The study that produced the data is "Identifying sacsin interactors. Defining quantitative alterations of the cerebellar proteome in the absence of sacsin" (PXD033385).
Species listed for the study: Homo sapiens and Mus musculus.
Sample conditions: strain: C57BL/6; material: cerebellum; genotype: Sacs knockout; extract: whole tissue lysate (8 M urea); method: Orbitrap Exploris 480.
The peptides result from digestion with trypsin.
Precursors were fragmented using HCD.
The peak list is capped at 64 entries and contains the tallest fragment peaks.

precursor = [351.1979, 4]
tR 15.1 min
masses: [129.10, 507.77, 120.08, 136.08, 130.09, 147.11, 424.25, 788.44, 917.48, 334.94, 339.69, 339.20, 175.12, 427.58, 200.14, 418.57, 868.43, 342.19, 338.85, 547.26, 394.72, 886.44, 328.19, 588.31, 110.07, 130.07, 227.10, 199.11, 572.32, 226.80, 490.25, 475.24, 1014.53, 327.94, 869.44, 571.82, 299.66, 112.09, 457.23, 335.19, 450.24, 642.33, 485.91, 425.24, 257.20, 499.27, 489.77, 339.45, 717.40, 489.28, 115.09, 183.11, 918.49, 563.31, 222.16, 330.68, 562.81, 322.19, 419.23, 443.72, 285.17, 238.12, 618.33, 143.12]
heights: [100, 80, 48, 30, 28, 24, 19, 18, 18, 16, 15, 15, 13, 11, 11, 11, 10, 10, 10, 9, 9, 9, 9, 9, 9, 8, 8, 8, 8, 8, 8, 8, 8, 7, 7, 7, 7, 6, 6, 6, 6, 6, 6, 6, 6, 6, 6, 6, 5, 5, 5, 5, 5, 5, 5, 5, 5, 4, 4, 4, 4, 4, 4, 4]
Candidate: MKKPEAVRWEK
Estimated probability: 0.99
Alternative assignments: -
Formula: C63H104N18O16S | Mass error: +1.9 ppm | Matched intensity: 49% | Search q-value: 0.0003 | Taxon: Mus musculus | Observed mass: 1400.762 Da | Stretches of unproven order: R8-E10
Assigned peaks:
y1: 147.11
y4: 618.33
y5: 717.40
y6: 788.44
y6²⁺: 394.72
y7: 917.48
y8: 1014.53
y8²⁺: 507.77
y8³⁺: 338.85
y9²⁺: 571.82
y10³⁺: 424.25
b3³⁺: 130.09
b10³⁺: 419.23
y1-H2O: 129.10
y2-NH3²⁺: 130.07
y7-H2O²⁺: 450.24
y8-NH3²⁺: 499.27
y9-H2O²⁺: 562.81
y9-NH3²⁺: 563.31
immonium R-NH3: 112.09
y9²⁺+i: 572.32